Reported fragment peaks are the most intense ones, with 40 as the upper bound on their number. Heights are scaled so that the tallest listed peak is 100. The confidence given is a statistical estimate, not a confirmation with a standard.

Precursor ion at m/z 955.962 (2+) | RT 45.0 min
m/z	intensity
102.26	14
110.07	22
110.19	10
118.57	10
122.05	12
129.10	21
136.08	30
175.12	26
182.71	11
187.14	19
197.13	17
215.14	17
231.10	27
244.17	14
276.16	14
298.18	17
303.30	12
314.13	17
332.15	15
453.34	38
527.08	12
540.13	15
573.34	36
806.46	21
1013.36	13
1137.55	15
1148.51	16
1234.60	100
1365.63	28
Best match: TETLTMPSEDAQVAVYR [highly likely]
Elemental formula: C81H131N21O30S
Bonds covered: 7 of 16
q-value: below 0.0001
Source protein: Mycocerosate synthase (mas, A0ABD4Q2W2)
Observed mass: 1909.909 Da
Fragment ions: 175.12 y1+ | 806.46 y7+ | 1137.55 y10+ | 1234.60 y11+ | 1365.63 y12+ | 231.10 b2+ | 332.15 b3+ | 314.13 b3-H2O+ | 187.14 internal TL-CO | 197.13 internal TL-H2O | 215.14 internal TL | 136.08 immonium Y

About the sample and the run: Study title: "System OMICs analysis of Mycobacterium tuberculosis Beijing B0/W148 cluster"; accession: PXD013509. Organism(s): Mycobacterium tuberculosis. Recorded for this sample: material: cells; medium: Middlebrook 7H9 with OADC; extract: whole-cell lysate, in-gel trypsin digest. Protease for the digest: trypsin. These spectra were measured on Q Exactive.